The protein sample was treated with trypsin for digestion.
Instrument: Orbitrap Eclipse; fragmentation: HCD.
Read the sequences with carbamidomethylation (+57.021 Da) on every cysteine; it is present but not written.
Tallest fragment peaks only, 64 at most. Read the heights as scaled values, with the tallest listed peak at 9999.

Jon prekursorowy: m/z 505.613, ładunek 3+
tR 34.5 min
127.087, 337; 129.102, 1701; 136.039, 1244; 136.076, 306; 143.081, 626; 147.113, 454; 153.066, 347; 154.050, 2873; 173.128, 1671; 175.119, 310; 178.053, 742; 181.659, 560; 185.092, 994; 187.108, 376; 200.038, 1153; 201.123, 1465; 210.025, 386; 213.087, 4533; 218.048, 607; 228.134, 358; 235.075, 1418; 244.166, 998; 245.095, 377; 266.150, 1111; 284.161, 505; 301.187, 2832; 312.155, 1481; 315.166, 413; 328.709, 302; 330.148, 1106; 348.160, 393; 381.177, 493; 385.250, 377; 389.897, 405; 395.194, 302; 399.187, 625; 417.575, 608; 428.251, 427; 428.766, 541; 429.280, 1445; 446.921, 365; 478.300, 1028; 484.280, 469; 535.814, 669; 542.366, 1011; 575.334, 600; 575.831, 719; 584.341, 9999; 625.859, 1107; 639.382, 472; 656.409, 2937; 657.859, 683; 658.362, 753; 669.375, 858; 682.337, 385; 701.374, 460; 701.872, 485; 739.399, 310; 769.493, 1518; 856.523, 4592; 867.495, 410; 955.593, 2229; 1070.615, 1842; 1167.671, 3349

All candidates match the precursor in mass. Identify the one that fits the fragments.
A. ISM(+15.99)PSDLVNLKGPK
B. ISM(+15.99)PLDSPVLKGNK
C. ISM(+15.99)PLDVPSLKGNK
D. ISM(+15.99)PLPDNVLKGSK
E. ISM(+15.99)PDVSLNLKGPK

E

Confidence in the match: 99%
Identified fragments: 584.341: y11^2 | 856.523: y8 | 213.087: PD internal | 1167.671: y11 | 656.409: y6 | 301.187: y3 | 955.593: y9 | 1070.615: y10 | 129.102: y1-H2O | 173.128: a2 | 769.493: y7 | 312.155: PDV internal | 201.123: b2 | 429.280: y4 | 235.075: SM(+15.99) internal | 625.859: y12-CH4SO^2 | 330.148: b3-H2O | 478.300: y9^2 | 542.366: y5 | 244.166: y2 | 185.092: PD-CO internal | 669.375: y13-CH4SO^2 | 658.362: y12^2+i | 575.831: y11-NH3^2 | 657.859: y12^2 | 535.814: y10^2 | 399.187: PDVS internal | 575.334: y11-H2O^2 | 428.766: y8^2 | 284.161: y3-NH3 | 701.872: y13^2+i | 639.382: y6-NH3 | 484.280: p-CH4SO^3 | 701.374: y13^2 | 147.113: y1 | 428.251: SLNL internal | 315.166: SLN internal | 389.897: y11^3 | 348.160: b3 | 682.337: b7-CH4SO | 245.095: M(+15.99)P internal | 385.250: y7^2 | 187.108: VS internal | 228.134: LN internal | 328.709: y6^2